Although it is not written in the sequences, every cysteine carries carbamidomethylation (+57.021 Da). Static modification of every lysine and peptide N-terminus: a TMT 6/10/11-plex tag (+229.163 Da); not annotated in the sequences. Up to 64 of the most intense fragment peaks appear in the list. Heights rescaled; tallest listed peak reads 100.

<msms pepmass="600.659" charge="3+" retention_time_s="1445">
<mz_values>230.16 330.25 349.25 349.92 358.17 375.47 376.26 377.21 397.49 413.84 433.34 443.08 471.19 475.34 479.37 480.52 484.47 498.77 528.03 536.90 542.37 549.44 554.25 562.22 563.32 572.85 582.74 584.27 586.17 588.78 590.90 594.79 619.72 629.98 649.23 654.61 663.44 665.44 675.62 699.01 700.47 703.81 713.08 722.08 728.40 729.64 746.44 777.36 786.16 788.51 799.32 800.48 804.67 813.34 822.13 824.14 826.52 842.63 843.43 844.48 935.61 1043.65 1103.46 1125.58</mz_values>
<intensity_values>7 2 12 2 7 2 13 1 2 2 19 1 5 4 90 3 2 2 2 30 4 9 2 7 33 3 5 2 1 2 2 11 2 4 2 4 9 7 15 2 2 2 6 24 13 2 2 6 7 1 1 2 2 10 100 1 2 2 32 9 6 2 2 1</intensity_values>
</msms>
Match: QLAGEDMEISVK and a sodium ion in place of a proton (+21.982 Da), position not fixed by the fragments
Confidence: highly likely
Interpreted peaks:
330.25: a1
358.17: b1
376.26: y1
377.21: y1 isotope
475.34: y2
479.37: y6 2+
536.90: y7 2+
542.37: b3
562.22: y3
563.32: b8 2+
594.79: prec-H2O 3+
629.98: y9 2+
663.44: b10 2+
665.44: y10 2+
675.62: y4
703.81: b11-H2O 2+
722.08: y11 2+
728.40: b5
843.43: b6
844.48: b6 isotope

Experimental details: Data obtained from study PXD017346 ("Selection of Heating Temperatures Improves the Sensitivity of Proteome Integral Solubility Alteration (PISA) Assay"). Sample source (organism): Homo sapiens. Sample details: material: cell line lysate. The protease used was trypsin. MS instrument: Orbitrap Fusion | fragmentation: CID. Fragment masses are of low resolution, good to about 0.5 m/z.